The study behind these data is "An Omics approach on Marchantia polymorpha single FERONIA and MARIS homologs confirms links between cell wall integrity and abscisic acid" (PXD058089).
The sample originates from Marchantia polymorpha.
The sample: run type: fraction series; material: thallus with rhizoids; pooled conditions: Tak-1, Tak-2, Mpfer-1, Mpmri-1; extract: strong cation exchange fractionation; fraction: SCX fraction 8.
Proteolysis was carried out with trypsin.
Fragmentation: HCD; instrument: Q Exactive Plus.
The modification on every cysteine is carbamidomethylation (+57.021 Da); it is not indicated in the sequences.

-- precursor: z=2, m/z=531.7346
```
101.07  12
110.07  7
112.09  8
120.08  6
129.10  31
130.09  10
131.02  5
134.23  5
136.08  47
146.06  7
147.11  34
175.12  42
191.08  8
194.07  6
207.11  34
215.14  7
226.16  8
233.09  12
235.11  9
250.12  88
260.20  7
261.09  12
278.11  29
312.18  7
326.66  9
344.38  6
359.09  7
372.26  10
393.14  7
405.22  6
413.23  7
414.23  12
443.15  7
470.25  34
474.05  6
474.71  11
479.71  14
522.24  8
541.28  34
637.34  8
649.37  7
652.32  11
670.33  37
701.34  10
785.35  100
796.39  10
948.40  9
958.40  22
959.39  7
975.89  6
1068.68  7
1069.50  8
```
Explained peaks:
175.12,y_1 +R
312.18,y_2 +H
413.23,y_3 +T
470.25,y_4 +G
541.28,y_5 +A
670.33,y_6 +E
785.35,y_7 +D
474.71,y_8^2 +Y
278.11,b_2 +NY
393.14,b_3 +D
652.32,y_6-18
326.66,y_6-18^2
261.09,b_2-17
250.12,a_2
110.07,imm. H
112.09,imm. R-17
136.08,imm. Y
Sequence: NYDEAGTHR
Match confidence: confident, 99%
Modifications: none | Formula: C43H63N15O17 | Theoretical neutral mass: 1061.4526 Da | Share of listed intensity explained: 57% | Bonds covered: 8 of 8 | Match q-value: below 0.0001 | Protein match: COP9 signalosome complex subunit 2 (AXG93_3719s1030, A0A176VM67) | Taxon: Marchantia polymorpha | Precursor neutral mass: 1061.455 Da | Order taken from the database: none